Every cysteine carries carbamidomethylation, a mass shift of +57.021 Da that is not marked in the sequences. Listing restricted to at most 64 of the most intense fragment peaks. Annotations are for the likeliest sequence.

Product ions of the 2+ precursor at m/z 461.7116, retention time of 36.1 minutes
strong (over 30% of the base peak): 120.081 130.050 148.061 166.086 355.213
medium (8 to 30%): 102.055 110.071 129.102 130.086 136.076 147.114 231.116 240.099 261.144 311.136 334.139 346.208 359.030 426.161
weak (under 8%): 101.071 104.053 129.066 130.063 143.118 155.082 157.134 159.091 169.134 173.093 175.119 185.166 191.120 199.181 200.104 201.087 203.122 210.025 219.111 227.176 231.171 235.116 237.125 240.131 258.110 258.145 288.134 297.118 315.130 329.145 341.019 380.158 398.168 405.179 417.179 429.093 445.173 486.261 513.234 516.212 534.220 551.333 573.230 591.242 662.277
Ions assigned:
y1 +E: 148.06
y2 +L: 261.14
b2 +EQ: 258.11
b3 +A: 329.15
b5 +DF: 591.24
b6 +A: 662.28
y1-18: 130.05
b2-18: 240.10
b3-18: 311.14
b4-18: 426.16
b5-18: 573.23
a1: 102.06
internal-FA-28: 191.12
internal-QA: 200.10
internal-FA: 219.11
internal-QAD: 315.13
internal-ADF: 334.14
internal-ADFA: 405.18
immonium Q: 101.07
immonium F: 120.08
Matches:
  EQADFALE: 0.50
  EQADFAIE: 0.50
Leucine and isoleucine cannot be told apart here.
Precursor neutral mass: 921.409 Da

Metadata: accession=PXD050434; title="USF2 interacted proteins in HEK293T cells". Organism(s): Homo sapiens. The sample: strain: HEK293T; material: cells; genotype: overexpression of GFP-USF2; treatment: GFP-Trap pull-down (bait GFP-USF2); extract: GFP-Trap eluate. The proteins had been digested by trypsin. The mass spectrometer used was Orbitrap Exploris 240, with HCD as the fragmentation method.